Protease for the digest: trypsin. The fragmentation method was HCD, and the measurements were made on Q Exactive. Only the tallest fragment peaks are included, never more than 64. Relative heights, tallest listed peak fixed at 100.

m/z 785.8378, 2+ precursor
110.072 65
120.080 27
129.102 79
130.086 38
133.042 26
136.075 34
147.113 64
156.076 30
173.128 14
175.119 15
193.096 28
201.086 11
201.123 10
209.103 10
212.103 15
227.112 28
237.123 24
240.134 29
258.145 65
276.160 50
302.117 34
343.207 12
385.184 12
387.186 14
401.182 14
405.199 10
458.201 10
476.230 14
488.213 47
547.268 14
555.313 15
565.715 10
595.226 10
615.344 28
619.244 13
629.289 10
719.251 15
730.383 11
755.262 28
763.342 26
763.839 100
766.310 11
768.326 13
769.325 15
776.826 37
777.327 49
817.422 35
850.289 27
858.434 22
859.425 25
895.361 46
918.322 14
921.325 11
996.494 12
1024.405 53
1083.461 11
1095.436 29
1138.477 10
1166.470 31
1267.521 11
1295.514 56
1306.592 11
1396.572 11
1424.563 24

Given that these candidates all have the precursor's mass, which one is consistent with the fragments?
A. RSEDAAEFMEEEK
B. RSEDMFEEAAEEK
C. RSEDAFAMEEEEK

B, peptide RSEDMFEEAAEEK. A count of matched b and y ions gives 8 for A, 15 for B and 8 for C.

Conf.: high, 99%
Peak annotations: 120.080 imm F, 129.102 y1-H2O, 130.086 y1-NH3, 147.113 y1, 201.086 internal EA, 227.112 b2-NH3, 258.145 y2-H2O, 276.160 y2, 387.186 y3-H2O, 405.199 y3, 476.230 y4, 488.213 b4, 547.268 y5, 619.244 b5, 766.310 b6, 776.826 precursor-H2O²⁺, 777.327 precursor-NH3²⁺, 895.361 b7, 1024.405 b8, 1083.461 y9, 1095.436 b9, 1138.477 a10, 1166.470 b10, 1267.521 a11, 1295.514 b11, 1396.572 y12-H2O, 1424.563 b12